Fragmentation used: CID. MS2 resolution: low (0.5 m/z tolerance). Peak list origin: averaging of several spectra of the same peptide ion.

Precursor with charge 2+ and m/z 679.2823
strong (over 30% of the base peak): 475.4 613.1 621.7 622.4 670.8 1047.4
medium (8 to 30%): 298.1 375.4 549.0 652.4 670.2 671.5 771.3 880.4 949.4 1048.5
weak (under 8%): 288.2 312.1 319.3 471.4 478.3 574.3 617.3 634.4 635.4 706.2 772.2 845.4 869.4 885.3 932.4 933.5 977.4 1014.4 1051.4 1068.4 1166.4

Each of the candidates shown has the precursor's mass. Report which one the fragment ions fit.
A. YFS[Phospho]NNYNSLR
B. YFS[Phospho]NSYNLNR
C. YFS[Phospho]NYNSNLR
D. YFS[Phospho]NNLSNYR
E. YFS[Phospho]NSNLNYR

Answer: A
The matched b and y ions number 8 for A, 3 for B, 5 for C, 5 for D and 3 for E.

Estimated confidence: 0.99
Identified fragments:
475.4	y(8)-H3PO4^2
1047.4	y(8)
949.4	y(8)-H3PO4
670.2	precursor-H2O^2
375.4	y(3)
652.4	y(5)
549.0	y(9)-H3PO4^2
880.4	y(7)
1048.5	y(8) M+1
771.3	b(6)-H3PO4
288.2	y(2)
885.3	b(7)-H3PO4
635.4	y(5)-NH3
869.4	b(6)
478.3	b(3)
706.2	b(5)
772.2	b(6)-H3PO4 M+1
634.4	y(5)-H2O
1166.4	b(9)-NH3
574.3	b(4)-H2O